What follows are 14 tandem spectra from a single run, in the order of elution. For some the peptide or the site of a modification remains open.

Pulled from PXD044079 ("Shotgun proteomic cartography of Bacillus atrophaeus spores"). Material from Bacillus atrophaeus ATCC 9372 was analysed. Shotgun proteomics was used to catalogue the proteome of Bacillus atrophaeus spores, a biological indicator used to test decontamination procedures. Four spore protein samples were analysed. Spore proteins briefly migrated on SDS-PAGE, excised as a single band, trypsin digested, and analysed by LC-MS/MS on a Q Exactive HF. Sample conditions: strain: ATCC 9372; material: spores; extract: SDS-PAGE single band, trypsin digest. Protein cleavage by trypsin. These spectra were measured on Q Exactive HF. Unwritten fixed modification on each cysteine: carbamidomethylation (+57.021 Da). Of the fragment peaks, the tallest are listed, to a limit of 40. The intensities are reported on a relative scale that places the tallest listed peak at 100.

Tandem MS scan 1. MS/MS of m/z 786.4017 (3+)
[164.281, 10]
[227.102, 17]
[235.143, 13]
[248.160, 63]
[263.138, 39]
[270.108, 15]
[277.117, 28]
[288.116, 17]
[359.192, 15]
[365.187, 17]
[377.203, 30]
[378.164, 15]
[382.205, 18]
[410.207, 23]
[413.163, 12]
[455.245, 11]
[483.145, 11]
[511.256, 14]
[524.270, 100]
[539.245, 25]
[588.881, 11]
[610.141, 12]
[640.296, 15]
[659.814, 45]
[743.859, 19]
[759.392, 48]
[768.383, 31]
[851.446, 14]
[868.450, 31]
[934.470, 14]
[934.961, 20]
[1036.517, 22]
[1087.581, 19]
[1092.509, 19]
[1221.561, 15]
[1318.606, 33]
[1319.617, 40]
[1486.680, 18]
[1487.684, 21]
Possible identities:
  ESAAKPAAAAPAPEGEFPETREK with an M+3 precursor 0.90
Organism: Bacillus atrophaeus
Peak identities:
m/z 759.392: y(6)
m/z 1092.509: y(9)
m/z 1221.561: y(10)
m/z 1318.606: y(11)
m/z 659.814: y(11)²⁺
m/z 1486.680: y(13)
m/z 743.859: y(13)²⁺
m/z 934.470: y(18)²⁺
m/z 288.116: b(3)
m/z 868.450: b(10)
m/z 1036.517: b(12)
m/z 270.108: b(3)-H2O
m/z 382.205: PAAAA internal
m/z 413.163: PEGE internal
m/z 1319.617: y(11) iso1
m/z 1487.684: y(13) iso1

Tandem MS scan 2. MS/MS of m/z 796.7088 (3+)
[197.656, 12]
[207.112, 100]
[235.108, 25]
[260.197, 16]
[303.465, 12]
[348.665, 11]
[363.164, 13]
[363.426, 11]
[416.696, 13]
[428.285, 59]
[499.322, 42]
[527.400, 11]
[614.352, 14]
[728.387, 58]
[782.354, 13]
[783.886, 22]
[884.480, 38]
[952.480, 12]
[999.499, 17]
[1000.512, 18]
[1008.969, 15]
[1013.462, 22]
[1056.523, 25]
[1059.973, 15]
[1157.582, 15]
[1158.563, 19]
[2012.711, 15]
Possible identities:
  AYQEN(+0.98)GHIVAM(+15.99)TGDGVNDAPAIK 0.90
Organism: Bacillus atrophaeus
Peak identities:
m/z 260.197: y(2)
m/z 428.285: y(4)
m/z 499.322: y(5)
m/z 614.352: y(6)
m/z 728.387: y(7)
m/z 884.480: y(9)
m/z 999.499: y(10)
m/z 1056.523: y(11)
m/z 1157.582: y(12)
m/z 235.108: b(2)
m/z 363.164: b(3)
m/z 1013.462: b(9)
m/z 207.112: a(2)

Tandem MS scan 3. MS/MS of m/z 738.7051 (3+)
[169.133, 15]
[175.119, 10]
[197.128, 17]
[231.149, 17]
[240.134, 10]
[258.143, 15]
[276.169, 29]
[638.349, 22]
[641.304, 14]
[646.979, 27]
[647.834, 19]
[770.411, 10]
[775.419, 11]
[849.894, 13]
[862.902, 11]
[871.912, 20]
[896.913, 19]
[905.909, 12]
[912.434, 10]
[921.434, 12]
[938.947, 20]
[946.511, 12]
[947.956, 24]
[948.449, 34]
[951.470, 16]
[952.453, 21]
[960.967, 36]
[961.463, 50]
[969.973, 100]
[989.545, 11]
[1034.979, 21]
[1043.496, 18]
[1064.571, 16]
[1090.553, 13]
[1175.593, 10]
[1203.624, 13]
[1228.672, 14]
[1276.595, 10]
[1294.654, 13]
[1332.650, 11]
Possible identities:
  KFPVLNTSIDDKTDEVVQK, carrying a calcium ion in place of two protons (+37.947 Da) at an undetermined site 0.40
  anything else 0.60
Peak identities:
m/z 946.511: y(8)
m/z 871.912: y(15)²⁺
m/z 921.434: y(16)²⁺
m/z 969.973: y(17)²⁺
m/z 646.979: y(17)³⁺
m/z 1043.496: y(18)²⁺
m/z 276.169: b(2)
m/z 258.143: y(2)-NH3
m/z 960.967: y(17)-H2O²⁺
m/z 1034.979: y(18)-NH3²⁺
m/z 862.902: b(15)-NH3²⁺
m/z 912.434: b(16)-NH3²⁺
m/z 961.463: b(17)-H2O²⁺
m/z 169.133: PV-CO internal
m/z 197.128: PV internal

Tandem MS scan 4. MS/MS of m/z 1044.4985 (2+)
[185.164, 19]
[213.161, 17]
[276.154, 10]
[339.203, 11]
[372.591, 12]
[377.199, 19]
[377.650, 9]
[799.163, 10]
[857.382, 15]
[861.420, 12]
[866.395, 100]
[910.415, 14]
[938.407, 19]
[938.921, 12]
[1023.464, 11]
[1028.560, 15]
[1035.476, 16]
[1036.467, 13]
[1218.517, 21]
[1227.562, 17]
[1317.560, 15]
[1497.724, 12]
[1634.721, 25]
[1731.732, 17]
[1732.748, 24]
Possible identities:
  LVGSPPGYVGYDEGGQLTEK, carrying a sodium ion in place of a proton (+21.982 Da) at an undetermined site 0.40
  anything else 0.60
Peak identities:
m/z 276.154: y(2)
m/z 377.199: y(3)
m/z 861.420: y(8)
m/z 1218.517: y(11)
m/z 1317.560: y(12)
m/z 1634.721: y(15)
m/z 866.395: y(16)²⁺
m/z 938.407: y(18)²⁺
m/z 213.161: b(2)
m/z 1227.562: b(12)
m/z 857.382: y(16)-H2O²⁺
m/z 339.203: b(4)-H2O
m/z 185.164: a(2)
m/z 1035.476: prec-H2O²⁺

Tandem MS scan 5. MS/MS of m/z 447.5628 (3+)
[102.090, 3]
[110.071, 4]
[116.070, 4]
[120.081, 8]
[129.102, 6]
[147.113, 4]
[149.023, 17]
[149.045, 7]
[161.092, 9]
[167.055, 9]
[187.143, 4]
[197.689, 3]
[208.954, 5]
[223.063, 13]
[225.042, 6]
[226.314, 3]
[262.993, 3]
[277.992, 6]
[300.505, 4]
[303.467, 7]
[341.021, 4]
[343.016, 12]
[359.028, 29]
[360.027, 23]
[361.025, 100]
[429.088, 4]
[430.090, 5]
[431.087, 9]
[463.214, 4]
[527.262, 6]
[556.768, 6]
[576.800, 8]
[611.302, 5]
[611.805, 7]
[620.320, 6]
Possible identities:
  TSVAIDTILNQK + a calcium ion in place of two protons (+37.947 Da) (site open) 0.40
  anything else 0.60
Peak identities:
m/z 147.113: y(1)
m/z 527.262: y(9)²⁺
m/z 576.800: y(10)²⁺
m/z 620.320: y(11)²⁺
m/z 129.102: y(1)-H2O
m/z 611.302: y(11)-H2O²⁺
m/z 611.805: y(11)-NH3²⁺
m/z 161.092: a(2)

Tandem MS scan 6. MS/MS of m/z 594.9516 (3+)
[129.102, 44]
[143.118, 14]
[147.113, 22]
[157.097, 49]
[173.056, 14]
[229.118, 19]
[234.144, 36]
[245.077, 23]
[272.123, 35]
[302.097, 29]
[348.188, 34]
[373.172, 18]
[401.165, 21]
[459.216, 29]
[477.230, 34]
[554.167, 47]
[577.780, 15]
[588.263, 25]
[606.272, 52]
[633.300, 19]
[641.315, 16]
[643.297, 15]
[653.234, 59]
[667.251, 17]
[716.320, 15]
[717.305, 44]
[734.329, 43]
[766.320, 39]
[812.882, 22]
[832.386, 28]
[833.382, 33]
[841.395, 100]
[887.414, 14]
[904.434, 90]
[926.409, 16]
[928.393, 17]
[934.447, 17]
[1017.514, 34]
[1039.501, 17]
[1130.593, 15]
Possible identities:
  VGDEVEIIGLQEENSK with an aluminium ion in place of three protons (+23.958 Da); the site is not settled 0.90
Organism: Bacillus atrophaeus
Peak identities:
m/z 147.113: y(1)
m/z 234.144: y(2)
m/z 348.188: y(3)
m/z 477.230: y(4)
m/z 606.272: y(5)
m/z 734.329: y(6)
m/z 904.434: y(8)
m/z 1017.514: y(9)
m/z 1130.593: y(10)
m/z 157.097: b(2)
m/z 272.123: b(3)
m/z 401.165: b(4)
m/z 653.234: b(6)
m/z 766.320: b(7)
m/z 459.216: y(4)-H2O
m/z 588.263: y(5)-H2O
m/z 716.320: y(6)-H2O
m/z 717.305: y(6)-NH3
m/z 887.414: y(8)-NH3
m/z 633.300: y(11)-H2O²⁺
m/z 833.382: y(15)-H2O²⁺
m/z 129.102: a(2)
m/z 373.172: a(4)
m/z 173.056: GD internal
m/z 229.118: EV internal
m/z 245.077: DE internal
m/z 302.097: GDE internal

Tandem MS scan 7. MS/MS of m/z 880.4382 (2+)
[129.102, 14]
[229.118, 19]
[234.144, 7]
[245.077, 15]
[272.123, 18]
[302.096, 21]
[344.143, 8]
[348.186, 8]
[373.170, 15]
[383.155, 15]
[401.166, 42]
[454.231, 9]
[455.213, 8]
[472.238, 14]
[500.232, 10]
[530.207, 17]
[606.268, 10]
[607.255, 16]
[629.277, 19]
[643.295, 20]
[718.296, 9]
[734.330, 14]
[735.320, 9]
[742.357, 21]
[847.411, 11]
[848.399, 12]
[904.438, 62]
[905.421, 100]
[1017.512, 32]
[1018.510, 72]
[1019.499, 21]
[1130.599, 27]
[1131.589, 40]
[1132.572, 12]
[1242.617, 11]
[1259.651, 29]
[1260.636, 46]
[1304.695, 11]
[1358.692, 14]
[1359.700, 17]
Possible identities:
  VGDEVEIIGLQ(+0.98)EENSK 0.40
  VGDEVEIIGLQEEN(+0.98)SK 0.35
  anything else 0.25
Peak identities under the best match:
m/z 234.144: y(2)
m/z 348.186: y(3)
m/z 606.268: y(5)
m/z 735.320: y(6)
m/z 848.399: y(7)
m/z 905.421: y(8)
m/z 1018.510: y(9)
m/z 1131.589: y(10)
m/z 1260.636: y(11)
m/z 1359.700: y(12)
m/z 272.123: b(3)
m/z 401.166: b(4)
m/z 500.232: b(5)
m/z 629.277: b(6)
m/z 742.357: b(7)
m/z 718.296: y(6)-NH3
m/z 1242.617: y(11)-H2O
m/z 383.155: b(4)-H2O
m/z 129.102: a(2)
m/z 373.170: a(4)
m/z 472.238: a(5)
m/z 229.118: EV internal
m/z 245.077: DE internal
m/z 302.096: GDE internal
m/z 344.143: DEV internal

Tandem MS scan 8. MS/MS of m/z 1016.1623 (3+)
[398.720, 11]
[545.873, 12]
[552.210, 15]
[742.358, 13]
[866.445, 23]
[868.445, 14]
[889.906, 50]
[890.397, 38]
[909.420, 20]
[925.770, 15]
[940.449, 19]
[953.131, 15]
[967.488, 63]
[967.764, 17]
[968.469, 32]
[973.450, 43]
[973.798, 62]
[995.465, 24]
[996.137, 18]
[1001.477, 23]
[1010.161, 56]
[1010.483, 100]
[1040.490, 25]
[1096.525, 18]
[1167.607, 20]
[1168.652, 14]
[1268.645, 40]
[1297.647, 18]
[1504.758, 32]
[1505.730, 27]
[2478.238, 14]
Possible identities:
  VGDEVEIIGLQEENSKTTVTGVEMFRK with a calcium ion in place of two protons (+37.947 Da) (unlocalised) 0.40
  anything else 0.60
Peak identities:
m/z 866.445: y(7)
m/z 967.488: y(8)
m/z 1167.607: y(10)
m/z 1268.645: y(11)
m/z 1096.525: y(19)²⁺
m/z 742.358: b(7)
m/z 889.906: b(16)²⁺
m/z 940.449: b(17)²⁺
m/z 1040.490: b(19)²⁺
m/z 1010.161: prec-H2O³⁺
m/z 1010.483: prec-NH3³⁺

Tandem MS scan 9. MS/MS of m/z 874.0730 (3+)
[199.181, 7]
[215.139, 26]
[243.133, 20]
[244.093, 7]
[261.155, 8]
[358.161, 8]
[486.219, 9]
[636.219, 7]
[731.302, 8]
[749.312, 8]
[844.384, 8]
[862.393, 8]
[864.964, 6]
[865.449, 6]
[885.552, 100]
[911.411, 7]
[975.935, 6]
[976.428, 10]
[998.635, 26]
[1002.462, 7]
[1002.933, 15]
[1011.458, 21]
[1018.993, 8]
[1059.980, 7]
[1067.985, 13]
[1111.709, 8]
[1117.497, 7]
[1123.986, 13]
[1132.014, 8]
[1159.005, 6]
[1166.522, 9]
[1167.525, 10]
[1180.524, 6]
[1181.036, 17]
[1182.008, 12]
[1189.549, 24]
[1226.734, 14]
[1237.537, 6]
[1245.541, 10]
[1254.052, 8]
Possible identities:
  IEDQLAETAQYHGINTFYNLNK + a calcium ion in place of two protons (+37.947 Da) (site open) 0.40
  anything else 0.60
Peak identities:
m/z 261.155: y(2)
m/z 975.935: y(16)²⁺
m/z 1011.458: y(17)²⁺
m/z 1067.985: y(18)²⁺
m/z 1132.014: y(19)²⁺
m/z 1189.549: y(20)²⁺
m/z 1254.052: y(21)²⁺
m/z 243.133: b(2)
m/z 358.161: b(3)
m/z 486.219: b(4)
m/z 1123.986: b(19)²⁺
m/z 1180.524: b(20)²⁺
m/z 1237.537: b(21)²⁺
m/z 1002.933: y(17)-NH3²⁺
m/z 1181.036: y(20)-NH3²⁺
m/z 1245.541: y(21)-NH3²⁺
m/z 976.428: b(17)-H2O²⁺
m/z 215.139: a(2)
m/z 244.093: DQ internal

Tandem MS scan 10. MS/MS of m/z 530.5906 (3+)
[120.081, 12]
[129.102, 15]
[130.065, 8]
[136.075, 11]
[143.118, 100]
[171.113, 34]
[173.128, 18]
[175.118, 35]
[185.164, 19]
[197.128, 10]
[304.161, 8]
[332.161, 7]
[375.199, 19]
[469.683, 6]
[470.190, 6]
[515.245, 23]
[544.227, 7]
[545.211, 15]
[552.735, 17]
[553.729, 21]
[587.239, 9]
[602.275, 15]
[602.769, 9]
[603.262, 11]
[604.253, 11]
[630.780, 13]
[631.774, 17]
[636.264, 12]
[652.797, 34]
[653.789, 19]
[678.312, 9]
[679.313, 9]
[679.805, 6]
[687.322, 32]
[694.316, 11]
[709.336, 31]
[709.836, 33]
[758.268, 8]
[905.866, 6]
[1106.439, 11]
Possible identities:
  AVITVPAYFNDAER + an aluminium ion in place of three protons (+23.958 Da) (site open) 0.90
Organism: Bacillus atrophaeus
Peak identities:
m/z 175.118: y(1)
m/z 304.161: y(2)
m/z 375.199: y(3)
m/z 469.683: y(7)²⁺
m/z 1106.439: y(9)
m/z 553.729: y(9)²⁺
m/z 603.262: y(10)²⁺
m/z 653.789: y(11)²⁺
m/z 171.113: b(2)
m/z 758.268: y(6)-NH3
m/z 545.211: y(9)-NH3²⁺
m/z 143.118: a(2)
m/z 197.128: VP internal
m/z 332.161: PAY internal
m/z 120.081: imm F
m/z 136.075: imm Y

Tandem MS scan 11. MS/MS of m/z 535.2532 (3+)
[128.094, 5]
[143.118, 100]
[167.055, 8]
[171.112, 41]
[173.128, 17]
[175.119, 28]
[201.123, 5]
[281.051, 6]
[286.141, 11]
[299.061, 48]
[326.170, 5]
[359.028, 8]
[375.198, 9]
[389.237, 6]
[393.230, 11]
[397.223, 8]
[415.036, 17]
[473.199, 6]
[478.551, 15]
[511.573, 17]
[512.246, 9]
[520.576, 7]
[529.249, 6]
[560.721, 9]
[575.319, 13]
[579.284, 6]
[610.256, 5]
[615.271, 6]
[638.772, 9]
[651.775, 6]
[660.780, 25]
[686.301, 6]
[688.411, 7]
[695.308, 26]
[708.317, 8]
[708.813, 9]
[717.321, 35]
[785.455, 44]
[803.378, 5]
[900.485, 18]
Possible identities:
  AVITVPAYFNDAER with a calcium ion in place of two protons (+37.947 Da); the site is not settled 0.40
  anything else 0.60
Peak identities:
m/z 175.119: y(1)
m/z 375.198: y(3)
m/z 560.721: y(9)²⁺
m/z 610.256: y(10)²⁺
m/z 660.780: y(11)²⁺
m/z 717.321: y(12)²⁺
m/z 478.551: y(12)³⁺
m/z 511.573: y(13)³⁺
m/z 171.112: b(2)
m/z 651.775: y(11)-H2O²⁺
m/z 708.317: y(12)-H2O²⁺
m/z 708.813: y(12)-NH3²⁺
m/z 143.118: a(2)
m/z 529.249: prec-H2O³⁺
m/z 173.128: TV-CO internal
m/z 201.123: TV internal

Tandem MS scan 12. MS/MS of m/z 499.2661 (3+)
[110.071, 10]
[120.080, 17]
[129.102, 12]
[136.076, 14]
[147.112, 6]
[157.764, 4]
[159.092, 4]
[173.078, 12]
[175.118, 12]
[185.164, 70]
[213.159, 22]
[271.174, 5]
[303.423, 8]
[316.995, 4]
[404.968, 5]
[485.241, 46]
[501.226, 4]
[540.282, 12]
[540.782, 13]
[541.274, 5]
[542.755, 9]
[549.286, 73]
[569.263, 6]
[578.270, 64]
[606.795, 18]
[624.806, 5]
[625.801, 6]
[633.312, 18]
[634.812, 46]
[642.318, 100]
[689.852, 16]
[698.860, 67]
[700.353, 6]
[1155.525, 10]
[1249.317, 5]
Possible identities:
  VLADVGLVGFPSVGK + a calcium ion in place of two protons (+37.947 Da) (site open) 0.25
  anything else 0.75
Peak identities:
m/z 147.112: y(1)
m/z 606.795: y(12)²⁺
m/z 642.318: y(13)²⁺
m/z 698.860: y(14)²⁺
m/z 213.159: b(2)
m/z 129.102: y(1)-H2O
m/z 633.312: y(13)-H2O²⁺
m/z 689.852: y(14)-H2O²⁺
m/z 185.164: a(2)
m/z 120.080: imm F

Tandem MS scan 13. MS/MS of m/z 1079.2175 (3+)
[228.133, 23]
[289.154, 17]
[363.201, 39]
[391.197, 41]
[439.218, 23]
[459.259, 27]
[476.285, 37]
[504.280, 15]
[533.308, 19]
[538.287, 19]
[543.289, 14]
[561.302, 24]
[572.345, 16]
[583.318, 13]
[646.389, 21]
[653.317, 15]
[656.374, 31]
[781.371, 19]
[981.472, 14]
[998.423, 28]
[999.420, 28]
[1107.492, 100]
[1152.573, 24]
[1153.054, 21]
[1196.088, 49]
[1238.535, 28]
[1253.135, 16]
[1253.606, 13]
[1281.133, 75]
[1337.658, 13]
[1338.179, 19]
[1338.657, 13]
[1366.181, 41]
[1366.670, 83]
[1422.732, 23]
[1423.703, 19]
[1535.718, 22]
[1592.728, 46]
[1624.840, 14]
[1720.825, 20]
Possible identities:
  GIGYLGIGISGGEVGALKGPSIMPGGDQDVYEK with an M+1 precursor 0.99
Organism: Bacillus atrophaeus
Peak identities:
m/z 439.218: y(3)
m/z 538.287: y(4)
m/z 653.317: y(5)
m/z 781.371: y(6)
m/z 1107.492: y(10)
m/z 1238.535: y(11)
m/z 1535.718: y(14)
m/z 1592.728: y(15)
m/z 1720.825: y(16)
m/z 981.472: y(19)²⁺
m/z 1152.573: y(23)²⁺
m/z 1196.088: y(24)²⁺
m/z 1281.133: y(26)²⁺
m/z 1337.658: y(27)²⁺
m/z 1366.181: y(28)²⁺
m/z 1422.732: y(29)²⁺
m/z 228.133: b(3)
m/z 391.197: b(4)
m/z 504.280: b(5)
m/z 561.302: b(6)
m/z 543.289: b(6)-H2O
m/z 656.374: b(7)-H2O
m/z 363.201: a(4)
m/z 476.285: a(5)
m/z 533.308: a(6)

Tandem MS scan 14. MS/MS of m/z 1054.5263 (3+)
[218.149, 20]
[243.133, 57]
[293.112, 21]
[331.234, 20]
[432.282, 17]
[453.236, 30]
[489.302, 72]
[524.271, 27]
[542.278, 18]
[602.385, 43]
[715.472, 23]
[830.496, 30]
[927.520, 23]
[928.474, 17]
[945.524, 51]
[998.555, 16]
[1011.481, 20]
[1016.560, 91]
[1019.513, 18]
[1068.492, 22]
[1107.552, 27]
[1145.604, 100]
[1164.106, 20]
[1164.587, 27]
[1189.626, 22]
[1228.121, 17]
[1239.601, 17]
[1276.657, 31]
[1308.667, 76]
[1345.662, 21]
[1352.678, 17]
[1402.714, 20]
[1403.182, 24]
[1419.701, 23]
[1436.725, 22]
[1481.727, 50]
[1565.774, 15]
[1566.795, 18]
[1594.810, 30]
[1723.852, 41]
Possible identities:
  ELLDAYQISRYELEQYEADDIIGTLAK with an M+2 precursor 0.90
Organism: Bacillus atrophaeus
Peak identities:
m/z 218.149: y(2)
m/z 331.234: y(3)
m/z 432.282: y(4)
m/z 489.302: y(5)
m/z 602.385: y(6)
m/z 715.472: y(7)
m/z 830.496: y(8)
m/z 945.524: y(9)
m/z 1016.560: y(10)
m/z 1145.604: y(11)
m/z 1308.667: y(12)
m/z 1436.725: y(13)
m/z 1565.774: y(14)
m/z 1107.552: y(19)²⁺
m/z 1228.121: y(21)²⁺
m/z 243.133: b(2)
m/z 542.278: b(5)
m/z 1189.626: b(10)
m/z 1352.678: b(11)
m/z 1481.727: b(12)
m/z 1594.810: b(13)
m/z 1723.852: b(14)
m/z 927.520: y(9)-H2O
m/z 998.555: y(10)-H2O
m/z 1419.701: y(13)-NH3
m/z 453.236: b(4)-H2O
m/z 524.271: b(5)-H2O
m/z 928.474: b(8)-H2O
m/z 293.112: YE internal